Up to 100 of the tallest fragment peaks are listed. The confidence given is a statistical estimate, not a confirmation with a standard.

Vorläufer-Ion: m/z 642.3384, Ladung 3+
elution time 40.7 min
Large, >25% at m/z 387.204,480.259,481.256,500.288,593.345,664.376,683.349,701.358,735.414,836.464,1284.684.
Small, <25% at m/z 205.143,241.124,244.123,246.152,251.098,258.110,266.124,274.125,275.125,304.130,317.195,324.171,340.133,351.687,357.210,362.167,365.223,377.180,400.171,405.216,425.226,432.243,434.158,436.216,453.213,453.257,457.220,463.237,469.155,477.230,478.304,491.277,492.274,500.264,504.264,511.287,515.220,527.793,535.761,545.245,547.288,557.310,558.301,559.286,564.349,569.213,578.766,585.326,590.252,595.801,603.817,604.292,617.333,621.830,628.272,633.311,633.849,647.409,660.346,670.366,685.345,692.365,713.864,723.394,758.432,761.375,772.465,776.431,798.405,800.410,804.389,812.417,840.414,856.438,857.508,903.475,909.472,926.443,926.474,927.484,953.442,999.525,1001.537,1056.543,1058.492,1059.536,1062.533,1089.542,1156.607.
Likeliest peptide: C(cam)LIIGSGPAGYTAAIYAAR [99%]
Mods: carbamidomethylation on C1
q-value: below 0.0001
Protein match: Thioredoxin reductase (CCNA_02964, A0A0H3CAF0)
Residues: 11-29
Organism: Caulobacter vibrioides
Measured neutral mass: 1923.993 Da
Residues the ladder does not order: C1-L2, S6-G7, A18-R19
Peak identities: [(246.152, "y2"), (317.195, "y3"), (480.259, "y4"), (593.345, "y5"), (664.376, "y6"), (735.414, "y7"), (836.464, "y8"), (999.525, "y9"), (500.264, "y9(2+)"), (1056.543, "y10"), (274.125, "b2"), (387.204, "b3"), (500.288, "b4"), (557.310, "b5"), (701.358, "b7"), (798.405, "b8"), (926.474, "b10"), (1089.542, "b11"), (463.237, "y4-17"), (603.817, "y12-18(2+)"), (761.375, "y16-17(2+)"), (683.349, "b7-18"), (357.210, "int. TAAI"), (927.484, "b10 iso1")]

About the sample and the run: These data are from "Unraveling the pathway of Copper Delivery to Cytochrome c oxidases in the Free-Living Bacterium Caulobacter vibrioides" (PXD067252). Material from Caulobacter vibrioides NA1000 was analysed. Recorded for this sample: strain: NA1000; material: whole cells. The sample was digested using trypsin. Mass spectrometer used: timsTOF Pro.